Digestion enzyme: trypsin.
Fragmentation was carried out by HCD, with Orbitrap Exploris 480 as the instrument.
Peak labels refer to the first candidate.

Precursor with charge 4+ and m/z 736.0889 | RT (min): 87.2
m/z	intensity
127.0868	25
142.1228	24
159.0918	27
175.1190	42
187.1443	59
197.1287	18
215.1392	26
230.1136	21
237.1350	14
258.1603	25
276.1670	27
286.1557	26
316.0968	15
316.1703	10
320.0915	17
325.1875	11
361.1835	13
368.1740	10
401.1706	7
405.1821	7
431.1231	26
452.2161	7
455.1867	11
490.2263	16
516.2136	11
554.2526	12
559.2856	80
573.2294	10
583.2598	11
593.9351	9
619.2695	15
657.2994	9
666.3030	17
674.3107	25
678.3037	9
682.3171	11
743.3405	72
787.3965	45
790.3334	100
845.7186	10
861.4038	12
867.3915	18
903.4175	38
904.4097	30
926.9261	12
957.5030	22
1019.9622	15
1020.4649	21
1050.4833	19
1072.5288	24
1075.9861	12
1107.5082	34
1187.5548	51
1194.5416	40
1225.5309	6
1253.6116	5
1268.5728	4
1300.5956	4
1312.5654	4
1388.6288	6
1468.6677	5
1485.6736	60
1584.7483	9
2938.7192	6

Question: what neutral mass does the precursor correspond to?
The value is 2940.326 Da, the product of (m/z − 1.00728) and 4.

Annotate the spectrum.
159.0918 → imm W
175.1190 → y(1)
187.1443 → a(2)
197.1287 → b(2)-H2O
215.1392 → b(2)
230.1136 → int TQ
237.1350 → int HV
320.0915 → int GM[Oxidation]D
325.1875 → b(3)-H2O
361.1835 → y(3)
368.1740 → int MHV
452.2161 → y(8)^2+
455.1867 → int WMH
490.2263 → y(4)
554.2526 → y(10)^2+
583.2598 → int PGHSGF
619.2695 → y(5)
657.2994 → y(12)-H2O^2+
666.3030 → y(12)^2+
743.3405 → y(14)^2+
790.3334 → y(7)
861.4038 → y(16)^2+
903.4175 → b(8)
926.9261 → y(17)^2+
1019.9622 → b(18)^2+
1020.4649 → b(18)^2+ isotope
1050.4833 → y(9)
1107.5082 → y(10)
1194.5416 → y(11)
1388.6288 → y(13)
1485.6736 → y(14)
1584.7483 → y(15)

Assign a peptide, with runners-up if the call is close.
LTQGM[Oxidation]DIQWMHVPGHSGFIGNEEADR [95%]

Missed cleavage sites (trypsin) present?
No missed cleavages.

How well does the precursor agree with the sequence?
The mass error is -0.6 ppm, as the calculated m/z is 736.0894.

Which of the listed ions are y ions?
y1, y3, y4, y5, y7, y8, y9, y10, y11, y12, y13, y14, y15, y16 and y17.

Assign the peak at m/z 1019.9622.
The peak at m/z 1019.9622 is b(18)^2+: the first 18 residues (LTQGMDIQWMHVPGHSGF), charge 2+.